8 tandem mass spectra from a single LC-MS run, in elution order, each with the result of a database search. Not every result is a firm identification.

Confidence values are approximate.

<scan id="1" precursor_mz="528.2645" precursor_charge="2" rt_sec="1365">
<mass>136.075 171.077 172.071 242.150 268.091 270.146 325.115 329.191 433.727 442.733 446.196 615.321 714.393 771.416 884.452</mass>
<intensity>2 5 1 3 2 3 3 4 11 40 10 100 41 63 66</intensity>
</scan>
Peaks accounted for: no assignments
Peptide call: no peptide assigned

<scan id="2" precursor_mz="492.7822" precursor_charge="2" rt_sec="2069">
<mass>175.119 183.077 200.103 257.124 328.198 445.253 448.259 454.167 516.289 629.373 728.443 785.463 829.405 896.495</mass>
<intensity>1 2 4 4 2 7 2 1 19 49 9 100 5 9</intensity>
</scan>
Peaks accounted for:
y1: 175.119
b2-17: 183.077
b2: 200.103
b3: 257.124
y4: 445.253
y5: 516.289
y6: 629.373
y7: 728.443
y8: 785.463
y9-17: 896.495
Peptide call: AQGVLAAQAR
Estimated confidence: 99%

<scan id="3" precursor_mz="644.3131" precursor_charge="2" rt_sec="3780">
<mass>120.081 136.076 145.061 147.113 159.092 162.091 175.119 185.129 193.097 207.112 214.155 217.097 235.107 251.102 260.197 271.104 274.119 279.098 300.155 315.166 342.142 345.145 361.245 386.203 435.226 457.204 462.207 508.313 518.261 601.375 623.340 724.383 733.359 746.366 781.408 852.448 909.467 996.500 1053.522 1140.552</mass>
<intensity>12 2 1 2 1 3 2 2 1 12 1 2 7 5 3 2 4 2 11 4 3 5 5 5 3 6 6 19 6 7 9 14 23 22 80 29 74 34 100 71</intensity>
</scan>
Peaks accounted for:
immonium F: 120.081
int(SG): 145.061
y1: 147.113
a2: 207.112
b2-18: 217.097
b2: 235.107
y2: 260.197
b3-18: 274.119
y3: 361.245
y4: 508.313
y11-18^2+: 518.261
y5: 623.340
y6: 724.383
y7: 781.408
y8: 852.448
y9: 909.467
y10: 996.500
y11: 1053.522
y12: 1140.552
Peptide call: FSGSGAGTDFTLK
Estimated confidence: 99%

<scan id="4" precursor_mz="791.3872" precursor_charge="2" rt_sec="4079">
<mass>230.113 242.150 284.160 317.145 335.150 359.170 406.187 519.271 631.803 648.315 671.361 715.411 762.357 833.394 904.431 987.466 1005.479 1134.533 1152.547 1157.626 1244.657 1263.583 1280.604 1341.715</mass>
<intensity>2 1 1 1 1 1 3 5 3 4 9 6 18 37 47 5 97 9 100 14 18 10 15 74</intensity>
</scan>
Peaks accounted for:
int(TQ): 230.113
b3-18: 284.160
int(STQ): 317.145
y2: 335.150
y3: 406.187
y4: 519.271
y11-18^2+: 631.803
y5: 648.315
y6: 762.357
y7: 833.394
y8: 904.431
y9-18: 987.466
y9: 1005.479
y10-18: 1134.533
y10: 1152.547
y11-17: 1263.583
y11: 1280.604
Peptide call: LSTQFTAANELAC(+57.02)R
Estimated confidence: 99%

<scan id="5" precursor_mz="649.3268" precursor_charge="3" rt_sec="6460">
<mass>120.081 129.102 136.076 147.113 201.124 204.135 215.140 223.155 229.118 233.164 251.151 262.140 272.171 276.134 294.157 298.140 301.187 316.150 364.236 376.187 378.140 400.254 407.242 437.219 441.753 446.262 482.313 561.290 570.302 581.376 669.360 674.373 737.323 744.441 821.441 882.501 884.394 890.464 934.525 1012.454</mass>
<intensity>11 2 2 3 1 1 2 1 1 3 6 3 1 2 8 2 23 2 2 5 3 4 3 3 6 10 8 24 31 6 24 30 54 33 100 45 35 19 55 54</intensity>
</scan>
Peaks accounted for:
immonium F: 120.081
y1-18: 129.102
y1: 147.113
int(LD-28): 201.124
int(LD): 229.118
y2: 262.140
b5^2+: 276.134
int(FLD): 376.187
b4: 437.219
y4: 446.262
y5: 561.290
y6: 674.373
b7: 737.323
y7: 821.441
b8: 884.394
y8: 934.525
b9: 1012.454
Peptide call: IGHENGEFQIFLDALDK
Estimated confidence: 99%

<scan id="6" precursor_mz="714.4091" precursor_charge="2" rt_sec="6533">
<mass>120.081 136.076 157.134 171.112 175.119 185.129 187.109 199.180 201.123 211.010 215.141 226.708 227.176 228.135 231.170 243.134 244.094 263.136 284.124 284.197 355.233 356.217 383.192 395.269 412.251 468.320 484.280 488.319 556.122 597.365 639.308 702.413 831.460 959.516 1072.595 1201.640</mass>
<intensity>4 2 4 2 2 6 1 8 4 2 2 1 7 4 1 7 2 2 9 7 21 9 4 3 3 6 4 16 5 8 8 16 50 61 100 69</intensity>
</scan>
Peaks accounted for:
y1: 175.119
a2: 199.180
int(SL): 201.123
int(LE-28): 215.141
b2: 227.176
int(LE): 243.134
b3: 356.217
int(LELQ): 484.280
y4: 488.319
b5: 597.365
y6: 702.413
y7: 831.460
y8: 959.516
y9: 1072.595
y10: 1201.640
Peptide call: LLELQEVDSLLR
Estimated confidence: 99%

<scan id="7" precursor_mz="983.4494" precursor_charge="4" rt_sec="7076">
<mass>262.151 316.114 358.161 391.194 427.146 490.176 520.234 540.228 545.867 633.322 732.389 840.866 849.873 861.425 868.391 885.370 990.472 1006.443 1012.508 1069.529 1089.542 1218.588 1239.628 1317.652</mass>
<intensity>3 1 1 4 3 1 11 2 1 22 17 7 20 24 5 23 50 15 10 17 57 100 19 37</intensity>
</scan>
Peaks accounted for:
y2: 262.151
b3: 316.114
int(EVE): 358.161
y3: 391.194
b4-18: 427.146
y4: 520.234
b5-18: 540.228
y5: 633.322
y6: 732.389
y7: 861.425
b17^2+: 885.370
y8: 990.472
b19^2+: 1006.443
y9: 1089.542
y10: 1218.588
y11: 1317.652
Peptide call: EGEELGEGERPEEDAAALELSSDEAVEVEEVIEESR
Estimated confidence: 90%

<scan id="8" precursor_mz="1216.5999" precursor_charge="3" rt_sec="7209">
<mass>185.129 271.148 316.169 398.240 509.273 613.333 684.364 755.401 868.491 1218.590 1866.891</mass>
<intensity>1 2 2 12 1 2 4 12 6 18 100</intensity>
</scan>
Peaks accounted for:
b2: 185.129
b3: 316.169
y4: 398.240
y5-17: 509.273
y6: 613.333
y7: 684.364
y8: 755.401
y9: 868.491
y23^2+: 1218.590
y18: 1866.891
Peptide call: LAMLQNELEGLGDIFHPMNAEEQAQLAASQPGPK
Estimated confidence: 90%

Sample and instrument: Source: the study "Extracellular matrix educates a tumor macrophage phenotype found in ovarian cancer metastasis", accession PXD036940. Species: Homo sapiens. Sample conditions: clinical group: ovarian cancer metastasis; extract: ECM enrichment, urea solubilization, trypsin digest. Protein digestion was performed with trypsin. Acquired on Q Exactive.